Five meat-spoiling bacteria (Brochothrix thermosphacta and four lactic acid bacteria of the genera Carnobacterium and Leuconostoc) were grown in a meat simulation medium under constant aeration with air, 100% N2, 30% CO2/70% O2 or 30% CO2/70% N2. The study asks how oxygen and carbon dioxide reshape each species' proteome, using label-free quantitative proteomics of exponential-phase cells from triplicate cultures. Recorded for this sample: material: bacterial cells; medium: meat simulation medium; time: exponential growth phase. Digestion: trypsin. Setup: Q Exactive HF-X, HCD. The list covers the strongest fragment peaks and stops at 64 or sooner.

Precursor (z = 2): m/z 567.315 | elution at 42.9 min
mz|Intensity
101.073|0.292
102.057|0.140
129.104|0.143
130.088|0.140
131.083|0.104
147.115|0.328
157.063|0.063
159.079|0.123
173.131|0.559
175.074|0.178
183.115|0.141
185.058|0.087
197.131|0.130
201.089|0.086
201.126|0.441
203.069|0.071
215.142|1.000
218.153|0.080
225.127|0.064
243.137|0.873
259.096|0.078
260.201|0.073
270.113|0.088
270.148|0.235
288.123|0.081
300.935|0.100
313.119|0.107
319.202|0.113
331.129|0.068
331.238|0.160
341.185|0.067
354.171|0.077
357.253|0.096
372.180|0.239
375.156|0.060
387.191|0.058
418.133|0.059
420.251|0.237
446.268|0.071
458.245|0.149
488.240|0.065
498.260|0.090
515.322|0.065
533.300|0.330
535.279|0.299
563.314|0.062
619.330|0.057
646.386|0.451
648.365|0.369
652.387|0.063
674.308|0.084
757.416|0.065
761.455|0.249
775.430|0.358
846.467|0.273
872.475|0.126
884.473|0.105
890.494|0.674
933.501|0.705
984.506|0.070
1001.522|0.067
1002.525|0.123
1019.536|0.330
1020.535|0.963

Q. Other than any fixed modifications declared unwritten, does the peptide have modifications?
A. No modification to report.

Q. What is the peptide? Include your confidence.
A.
1. ISSAELSDAIK - 99%

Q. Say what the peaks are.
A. y10 at 1020.535, y9 at 933.501, a2 at 173.131, y6 at 646.386, b2 at 201.126, y7 at 775.430, y5 at 533.300, y1 at 147.115, y8 at 846.467, b3-H2O at 270.148, internal-SS at 175.074, y3 at 331.238, y9-H2O++ at 458.245, y1-H2O at 129.104, b2-H2O at 183.115, immonium E at 102.057, y1-NH3 at 130.088, y10-H2O at 1002.525, internal-SA at 159.079, internal-SA-CO at 131.083, internal-SAE-H2O at 270.113, internal-SD-H2O at 185.058, internal-AE at 201.089, internal-SAE at 288.123, y2 at 260.201, y4 at 446.268, internal-SD at 203.069, b4-H2O at 341.185, y7-H2O at 757.416, b5 at 488.240, internal-SS-H2O at 157.063, internal-SSAE at 375.156, internal-LSDA at 387.191
Probable second peptide in the scan: IEELLDTTAK (2+, m/z 566.82): y2 at 218.153, b2 at 243.137, y3 at 319.202, b3 at 372.180, y4 at 420.251, y5 at 535.279, y6 at 648.365, y7 at 761.455, y8 at 890.494, y9 at 1019.536